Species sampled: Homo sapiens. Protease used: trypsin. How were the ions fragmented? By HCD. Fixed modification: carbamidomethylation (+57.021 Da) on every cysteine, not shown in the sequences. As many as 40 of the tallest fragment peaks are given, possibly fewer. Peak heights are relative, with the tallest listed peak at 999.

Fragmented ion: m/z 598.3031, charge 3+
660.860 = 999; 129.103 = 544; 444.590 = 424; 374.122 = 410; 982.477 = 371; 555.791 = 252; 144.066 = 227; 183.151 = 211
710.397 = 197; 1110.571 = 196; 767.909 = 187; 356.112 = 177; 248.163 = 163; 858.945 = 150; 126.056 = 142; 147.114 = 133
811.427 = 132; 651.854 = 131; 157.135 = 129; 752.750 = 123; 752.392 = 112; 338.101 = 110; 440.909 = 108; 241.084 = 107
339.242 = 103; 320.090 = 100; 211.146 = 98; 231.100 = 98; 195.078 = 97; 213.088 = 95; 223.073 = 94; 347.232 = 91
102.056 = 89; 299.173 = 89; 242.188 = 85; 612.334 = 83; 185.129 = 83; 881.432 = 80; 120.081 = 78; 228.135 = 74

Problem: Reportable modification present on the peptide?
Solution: Yes: acetylation on the N-terminus.

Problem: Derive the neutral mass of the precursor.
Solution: M = (m/z − 1.00728) × 3 = 1791.887 Da.

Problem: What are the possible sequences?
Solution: [Acetyl]-ESDVPLKTEEFEVTK
P(correct): 0.99

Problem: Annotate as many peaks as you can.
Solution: 102.056: imm. E | 120.081: imm. F | 129.103: y1-H2O | 144.066: a1 | 147.114: y1 | 183.151: PL-CO internal | 211.146: PL internal | 231.100: a2 | 241.084: b2-H2O | 242.188: LK internal | 248.163: y2 | 339.242: PLK internal | 347.232: y3 | 356.112: b3-H2O | 374.122: b3 | 555.791: y9++ | 612.334: y10++ | 651.854: y11-H2O++ | 660.860: y11++ | 710.397: y12++ | 752.392: y6 | 767.909: y13++ | 811.427: b7 | 881.432: y7 | 982.477: y8 | 1110.571: y9

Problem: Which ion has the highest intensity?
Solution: m/z 660.860 is labelled y11++, which refers to the last 11 residues (PLKTEEFEVTK), charge 2+.

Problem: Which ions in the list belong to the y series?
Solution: y1, y2, y3, y6, y7, y8, y9, y10, y11, y12 and y13.